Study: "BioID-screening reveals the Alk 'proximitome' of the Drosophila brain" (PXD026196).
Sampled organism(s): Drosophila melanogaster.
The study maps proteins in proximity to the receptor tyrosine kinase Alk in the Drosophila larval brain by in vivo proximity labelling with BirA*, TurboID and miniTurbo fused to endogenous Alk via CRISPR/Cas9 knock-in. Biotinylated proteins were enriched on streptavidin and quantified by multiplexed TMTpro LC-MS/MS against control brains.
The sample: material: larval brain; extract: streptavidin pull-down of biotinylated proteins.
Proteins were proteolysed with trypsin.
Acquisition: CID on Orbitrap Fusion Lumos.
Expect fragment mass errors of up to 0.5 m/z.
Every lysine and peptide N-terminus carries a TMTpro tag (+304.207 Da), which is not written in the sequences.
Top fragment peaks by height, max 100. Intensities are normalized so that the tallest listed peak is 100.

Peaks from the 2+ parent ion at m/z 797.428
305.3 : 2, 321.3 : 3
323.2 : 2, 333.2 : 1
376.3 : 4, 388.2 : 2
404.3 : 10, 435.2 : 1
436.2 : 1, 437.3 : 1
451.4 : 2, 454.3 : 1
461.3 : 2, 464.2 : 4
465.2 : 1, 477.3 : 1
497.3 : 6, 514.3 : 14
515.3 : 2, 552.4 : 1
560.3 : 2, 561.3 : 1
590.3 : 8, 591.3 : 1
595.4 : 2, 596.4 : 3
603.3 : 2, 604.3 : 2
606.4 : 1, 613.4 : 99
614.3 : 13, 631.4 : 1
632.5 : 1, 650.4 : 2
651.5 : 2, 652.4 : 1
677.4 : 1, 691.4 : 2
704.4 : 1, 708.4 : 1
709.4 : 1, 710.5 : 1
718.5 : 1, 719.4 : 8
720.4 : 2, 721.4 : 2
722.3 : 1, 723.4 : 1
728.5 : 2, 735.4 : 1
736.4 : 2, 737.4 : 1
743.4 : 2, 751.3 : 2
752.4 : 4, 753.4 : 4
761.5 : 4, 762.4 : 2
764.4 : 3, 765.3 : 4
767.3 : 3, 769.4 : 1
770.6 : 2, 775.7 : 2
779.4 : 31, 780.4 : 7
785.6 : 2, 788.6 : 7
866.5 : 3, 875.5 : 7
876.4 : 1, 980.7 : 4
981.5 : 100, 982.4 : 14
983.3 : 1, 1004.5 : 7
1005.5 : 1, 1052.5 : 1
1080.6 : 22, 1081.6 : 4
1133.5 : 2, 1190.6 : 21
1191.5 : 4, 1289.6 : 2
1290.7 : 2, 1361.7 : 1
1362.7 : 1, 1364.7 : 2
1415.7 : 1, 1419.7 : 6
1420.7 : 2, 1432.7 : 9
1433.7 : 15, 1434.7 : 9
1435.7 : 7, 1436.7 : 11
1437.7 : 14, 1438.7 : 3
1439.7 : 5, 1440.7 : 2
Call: VGEEFDVPLER, 0.99
Molecular formula: C65[13C]7H113N15[15N]2O23
Monoisotopic mass: 1592.8371 Da
Matched intensity: 62%
Order not shown by the fragments: G2-E3, P8-E10
Assigned peaks: 376.3 (a1) | 404.3 (b1) | 497.3 (y4-NH3) | 514.3 (y4) | 515.3 (y4 isotope) | 590.3 (b3) | 591.3 (b3 isotope) | 595.4 (y5-H2O) | 613.4 (y5) | 614.3 (y5 isotope) | 719.4 (b4) | 720.4 (b4 isotope) | 728.5 (y6) | 788.6 (precursor-H2O++) | 866.5 (b5) | 875.5 (y7) | 876.4 (y7 isotope) | 981.5 (b6) | 982.4 (b6 isotope) | 1004.5 (y8) | 1005.5 (y8 isotope) | 1080.6 (b7) | 1081.6 (b7 isotope) | 1190.6 (y10) | 1191.5 (y10 isotope) | 1419.7 (b10) | 1420.7 (b10 isotope)